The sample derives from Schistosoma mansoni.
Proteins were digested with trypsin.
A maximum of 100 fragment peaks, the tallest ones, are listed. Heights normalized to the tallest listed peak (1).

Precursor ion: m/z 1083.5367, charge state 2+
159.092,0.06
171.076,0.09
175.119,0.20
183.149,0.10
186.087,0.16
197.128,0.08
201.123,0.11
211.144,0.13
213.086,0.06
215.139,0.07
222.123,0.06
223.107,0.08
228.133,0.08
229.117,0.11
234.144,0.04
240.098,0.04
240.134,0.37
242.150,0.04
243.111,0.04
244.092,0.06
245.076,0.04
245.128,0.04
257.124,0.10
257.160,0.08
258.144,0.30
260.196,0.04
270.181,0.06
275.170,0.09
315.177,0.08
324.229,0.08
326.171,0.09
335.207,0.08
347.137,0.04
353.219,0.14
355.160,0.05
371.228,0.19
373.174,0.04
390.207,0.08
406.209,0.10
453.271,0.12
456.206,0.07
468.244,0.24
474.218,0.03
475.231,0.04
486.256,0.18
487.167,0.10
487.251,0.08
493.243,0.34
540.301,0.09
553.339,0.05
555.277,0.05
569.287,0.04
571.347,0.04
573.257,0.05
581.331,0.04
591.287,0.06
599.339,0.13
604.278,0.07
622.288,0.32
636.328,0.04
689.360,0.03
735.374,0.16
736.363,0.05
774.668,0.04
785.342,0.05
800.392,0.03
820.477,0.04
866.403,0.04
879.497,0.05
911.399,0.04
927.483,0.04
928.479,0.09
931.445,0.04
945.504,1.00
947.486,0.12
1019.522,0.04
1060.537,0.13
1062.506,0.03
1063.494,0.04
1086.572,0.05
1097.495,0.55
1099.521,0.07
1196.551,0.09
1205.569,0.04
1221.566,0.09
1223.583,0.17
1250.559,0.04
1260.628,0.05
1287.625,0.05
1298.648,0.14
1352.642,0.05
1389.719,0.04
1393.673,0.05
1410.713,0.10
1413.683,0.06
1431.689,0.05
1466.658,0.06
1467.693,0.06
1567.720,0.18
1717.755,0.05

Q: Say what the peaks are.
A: y2 +QK = 275.170 | y3 +M = 406.209 | y4 +S = 493.243 | y5 +E = 622.288 | y6 +I = 735.374 | y8 +PL = 945.504 | y9 +D = 1060.537 | y10 +Y = 1223.583 | y11 +E = 1352.642 | y12 +N = 1466.658 | y13 +T = 1567.720 | b2 +EK = 258.144 | b3 +L = 371.228 | b4 +D = 486.256 | b5 +I = 599.339 | b10 = 1221.566 | b12 +PL = 1431.689 | y2-H2O = 257.160 | y4-H2O = 475.231 | y5-H2O = 604.278 | y8-H2O = 927.483 | y8-NH3 = 928.479 | y10-H2O = 1205.569 | b2-H2O = 240.134 | b3-H2O = 353.219 | b4-H2O = 468.244 | b5-H2O = 581.331 | b12-H2O = 1413.683 | a5 = 571.347 | int(PL-CO) = 183.149 | int(IT-H2O) = 197.128 | int(LD-CO) = 201.123 | int(PL) = 211.144 | int(DP) = 213.086 | int(IT) = 215.139 | int(LD) = 229.117 | int(NE) = 244.092 | int(PLI) = 324.229 | int(DPL) = 326.171 | int(SMQ) = 347.137 | int(PLIE) = 453.271 | int(PLIES) = 540.301

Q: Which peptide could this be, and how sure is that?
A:
- EKLDITNEYDPLIESMQK (99%)

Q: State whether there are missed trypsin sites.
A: The number of missed sites is 1: after K2.

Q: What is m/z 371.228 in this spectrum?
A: The peak at m/z 371.228 is assigned to b3, which represents the first 3 residues (EKL), charge 1+.

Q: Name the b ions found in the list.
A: b2, b3, b4, b5, b10 and b12.

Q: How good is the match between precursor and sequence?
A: The mass error is +1.2 ppm, as the calculated m/z is 1083.5354.